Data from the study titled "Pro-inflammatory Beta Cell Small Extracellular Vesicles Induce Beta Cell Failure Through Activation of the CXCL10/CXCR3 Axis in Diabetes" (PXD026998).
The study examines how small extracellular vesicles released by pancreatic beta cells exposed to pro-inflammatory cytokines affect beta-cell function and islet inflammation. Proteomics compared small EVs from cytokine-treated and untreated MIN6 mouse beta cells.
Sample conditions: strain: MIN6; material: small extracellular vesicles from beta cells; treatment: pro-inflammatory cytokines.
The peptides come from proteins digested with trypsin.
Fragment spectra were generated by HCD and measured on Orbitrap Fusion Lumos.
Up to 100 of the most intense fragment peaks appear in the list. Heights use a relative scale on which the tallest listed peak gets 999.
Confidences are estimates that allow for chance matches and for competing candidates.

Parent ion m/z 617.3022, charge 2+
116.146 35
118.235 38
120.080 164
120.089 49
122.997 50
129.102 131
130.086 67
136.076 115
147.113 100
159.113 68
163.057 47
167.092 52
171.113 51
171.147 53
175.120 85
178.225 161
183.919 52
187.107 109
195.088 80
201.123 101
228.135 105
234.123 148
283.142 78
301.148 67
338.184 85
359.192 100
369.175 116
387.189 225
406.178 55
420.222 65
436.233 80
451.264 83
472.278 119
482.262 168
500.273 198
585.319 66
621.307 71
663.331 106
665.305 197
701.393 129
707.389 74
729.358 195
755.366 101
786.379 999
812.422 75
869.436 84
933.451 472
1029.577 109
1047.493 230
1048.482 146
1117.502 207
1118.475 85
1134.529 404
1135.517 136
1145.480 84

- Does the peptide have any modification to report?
  The answer is no.

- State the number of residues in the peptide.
  10 residues in total.

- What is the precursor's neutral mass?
  1232.590 Da, where the mass equals 2 times (m/z − 1.00728).

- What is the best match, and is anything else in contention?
  VSNFGYDLYR
Certainty: almost certain, 99%

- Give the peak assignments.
  120.080 F immonium | 136.076 Y immonium | 159.113 a2 | 175.120 y1 | 187.107 b2 | 283.142 b3-H2O | 301.148 b3 | 338.184 y2 | 451.264 y3 | 729.358 y5 | 786.379 y6 | 933.451 y7 | 1047.493 y8 | 1117.502 y9-NH3 | 1134.529 y9

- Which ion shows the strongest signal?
  Peak m/z 786.379 -> y6: the last 6 residues (GYDLYR), charge 1+.